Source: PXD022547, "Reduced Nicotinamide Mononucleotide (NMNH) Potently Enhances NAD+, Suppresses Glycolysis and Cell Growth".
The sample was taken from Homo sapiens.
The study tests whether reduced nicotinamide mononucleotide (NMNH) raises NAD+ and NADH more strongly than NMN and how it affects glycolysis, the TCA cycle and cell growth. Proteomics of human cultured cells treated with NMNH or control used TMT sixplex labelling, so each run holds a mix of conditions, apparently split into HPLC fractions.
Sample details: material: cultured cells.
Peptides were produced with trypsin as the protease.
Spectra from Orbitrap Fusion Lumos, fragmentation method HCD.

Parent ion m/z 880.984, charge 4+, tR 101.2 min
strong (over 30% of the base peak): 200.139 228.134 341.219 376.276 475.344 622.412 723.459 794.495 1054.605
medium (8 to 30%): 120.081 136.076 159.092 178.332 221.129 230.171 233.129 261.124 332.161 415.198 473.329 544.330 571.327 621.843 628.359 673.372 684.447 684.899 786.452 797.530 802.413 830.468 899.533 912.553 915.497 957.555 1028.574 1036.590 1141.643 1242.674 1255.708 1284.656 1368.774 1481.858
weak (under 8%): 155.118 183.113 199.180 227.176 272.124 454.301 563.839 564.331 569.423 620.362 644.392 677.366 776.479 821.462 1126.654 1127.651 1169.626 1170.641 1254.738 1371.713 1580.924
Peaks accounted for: y1 +K[TMT6plex] = 376.276 | y2 +V = 475.344 | y3 +F = 622.412 | y4 +T = 723.459 | y5 +A = 794.495 | y6 +Y = 957.555 | y7 +P = 1054.605 | y8 +D = 1169.626 | y9 +D = 1284.656 | b2 +NI = 228.134 | b3 +I = 341.219 | b4 +L = 454.301 | b8 = 1126.654 | b8++ = 563.839 | b9 +E = 1255.708 | b9++ = 628.359 | b10 +I = 1368.774 | b10++ = 684.899 | b11 +L = 1481.858 | b12 +V = 1580.924 | y5-H2O = 776.479 | y7-H2O = 1036.590 | a2 = 200.139 | internal-II-CO = 199.180 | internal-II = 227.176 | internal-PY-CO = 233.129 | internal-PY = 261.124 | internal-VGD = 272.124 | internal-PYA = 332.161 | internal-EGK[TMT6plex] = 544.330 | internal-EEGK[TMT6plex] = 673.372 | immonium F = 120.081 | immonium Y = 136.076 | cleaved tag = 230.171 | b8 M+1 = 1127.651
Best hit: NIILEEGK[TMT6plex]EILVGDVGQTVDDPYATFVK[TMT6plex]
Probability correct: 0.99
Modified residues: a TMT 6/10/11-plex tag on K8 and a TMT 6/10/11-plex tag on K28
Chemical formula: C154[13C]8H260N34[15N]2O50
Theoretical neutral mass: 3519.9118 Da
Bonds covered: 17 of 27
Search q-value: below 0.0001
Protein: Cofilin-1 (CFL1, P23528)
Location: 46-73
Organism: Homo sapiens
Precursor neutral mass: 3519.907 Da